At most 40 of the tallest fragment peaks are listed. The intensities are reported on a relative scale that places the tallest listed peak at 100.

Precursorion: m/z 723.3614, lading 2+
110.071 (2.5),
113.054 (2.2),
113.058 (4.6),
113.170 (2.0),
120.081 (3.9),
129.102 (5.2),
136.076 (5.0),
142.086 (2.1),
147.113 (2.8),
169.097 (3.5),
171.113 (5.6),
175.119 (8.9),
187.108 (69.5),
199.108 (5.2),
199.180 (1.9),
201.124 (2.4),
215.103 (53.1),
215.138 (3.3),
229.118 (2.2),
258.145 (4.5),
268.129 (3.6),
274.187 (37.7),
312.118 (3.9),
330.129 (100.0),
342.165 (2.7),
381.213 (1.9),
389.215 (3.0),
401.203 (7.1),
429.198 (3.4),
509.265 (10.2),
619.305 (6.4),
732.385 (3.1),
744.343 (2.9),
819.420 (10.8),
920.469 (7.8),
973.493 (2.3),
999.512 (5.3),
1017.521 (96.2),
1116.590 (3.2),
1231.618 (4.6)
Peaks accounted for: 171.113 = int(PT-28); 175.119 = y1; 187.108 = a2; 199.108 = int(PT); 201.124 = int(SI); 215.103 = b2; 215.138 = int(IT); 274.187 = y2; 312.118 = b3-18; 330.129 = b3; 389.215 = y3; 401.203 = a4; 429.198 = b4; 509.265 = y9(2+); 619.305 = y5; 732.385 = y6; 819.420 = y7; 920.469 = y8; 999.512 = y9-18; 1017.521 = y9; 1116.590 = y10; 1231.618 = y11
Top candidate: DVDVPTSITEDVR
Probability: 99%
Mods: none | Precursor mass error: +2.6 ppm | Explained intensity: 89%

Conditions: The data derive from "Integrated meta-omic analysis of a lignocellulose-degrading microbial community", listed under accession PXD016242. Experimental condition: organism: SEM1b microbial consortium (Ruminiclostridium thermocellum, Coprothermobacter proteolyticus, Methanothermobacter thermautotrophicus and others); material: cells from culture; medium: spruce cellulose medium; time: 13 h. Enzymatic digestion was performed using trypsin. MS2 spectra: HCD, acquired on Q Exactive.